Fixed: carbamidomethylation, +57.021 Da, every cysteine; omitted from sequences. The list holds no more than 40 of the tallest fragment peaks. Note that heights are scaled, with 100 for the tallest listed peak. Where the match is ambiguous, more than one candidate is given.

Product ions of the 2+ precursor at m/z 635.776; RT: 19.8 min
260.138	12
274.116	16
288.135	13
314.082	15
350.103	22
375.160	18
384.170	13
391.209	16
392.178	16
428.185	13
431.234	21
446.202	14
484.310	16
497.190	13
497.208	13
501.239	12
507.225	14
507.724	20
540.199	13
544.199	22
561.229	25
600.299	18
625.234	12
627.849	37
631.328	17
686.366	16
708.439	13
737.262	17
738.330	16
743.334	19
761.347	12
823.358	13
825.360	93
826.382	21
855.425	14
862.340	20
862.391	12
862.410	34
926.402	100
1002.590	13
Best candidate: ASWTSLSM[+15.9949]DEK (0.90)
PTMs: oxidation on M8 | Monoisotopic mass: 1269.5547 Da | Backbone bonds with an ion: 3 of 10 | Precursor neutral mass: 1269.537 Da
Fragment ions:
350.10	int SM[+15.9949]D
428.19	b4-H2O
446.20	b4
738.33	y6
825.36	y7
862.39	b8-H2O
862.41	y8-CH4SO
926.40	y8

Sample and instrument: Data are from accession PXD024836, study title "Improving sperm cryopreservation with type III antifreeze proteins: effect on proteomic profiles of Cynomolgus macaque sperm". Sample details: organism: Macaca fascicularis; material: sperm. The peptides result from digestion with trypsin. The data come from timsTOF Pro.